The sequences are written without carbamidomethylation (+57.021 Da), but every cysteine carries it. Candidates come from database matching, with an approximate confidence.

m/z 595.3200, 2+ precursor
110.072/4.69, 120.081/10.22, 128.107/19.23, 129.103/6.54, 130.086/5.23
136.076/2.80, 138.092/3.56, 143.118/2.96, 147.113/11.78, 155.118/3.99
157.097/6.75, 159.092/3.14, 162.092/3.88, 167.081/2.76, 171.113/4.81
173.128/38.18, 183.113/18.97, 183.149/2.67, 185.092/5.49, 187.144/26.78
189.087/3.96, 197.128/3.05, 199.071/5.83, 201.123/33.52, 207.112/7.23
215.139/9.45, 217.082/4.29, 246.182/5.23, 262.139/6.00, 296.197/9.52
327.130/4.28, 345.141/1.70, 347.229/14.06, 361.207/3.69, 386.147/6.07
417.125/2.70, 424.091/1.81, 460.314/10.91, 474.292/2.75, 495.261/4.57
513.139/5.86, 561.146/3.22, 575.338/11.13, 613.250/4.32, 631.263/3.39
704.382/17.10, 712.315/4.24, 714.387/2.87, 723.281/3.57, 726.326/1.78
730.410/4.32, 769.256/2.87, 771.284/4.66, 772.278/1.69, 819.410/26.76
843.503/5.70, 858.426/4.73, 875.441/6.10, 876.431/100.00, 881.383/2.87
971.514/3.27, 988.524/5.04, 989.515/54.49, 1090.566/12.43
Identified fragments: y1 +K (147.113) | y2 +V (246.182) | y3 +T (347.229) | y4 +L (460.314) | y5 +D (575.338) | y6 +E (704.382) | y7 +N(+0.98) (819.410) | y8 +G (876.431) | y9 +L (989.515) | y9²⁺ (495.261) | y10 +T (1090.566) | b2 +VT (201.123) | y1-H2O (129.103) | y1-NH3 (130.086) | y8-H2O (858.426) | b2-H2O (183.113) | b3-H2O (296.197) | b7-H2O (712.315) | a2 (173.128) | internal LG-CO (143.118) | internal LG (171.113) | internal TL-CO (187.144) | internal TL-H2O (197.128) | internal TL (215.139) | internal GN(+0.98)ED (417.125)
Peptide call: VTLGN(+0.98)EDLTVK (0.99)
Mods: deamidation on N5 | Theoretical neutral mass: 1188.6238 Da | Mass error: +1.4 ppm | Matched intensity: 71% | Cleavages seen: 10 of 10 | Source protein: [Pyruvate dehydrogenase (acetyl-transferring)] kinase isozyme 1, mitochondrial (PDK1, Q15118) | Residues: 305-315 | Species: Homo sapiens | Neutral mass: 1188.625 Da

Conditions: Derived from Homo sapiens. Fragment ions were generated by HCD.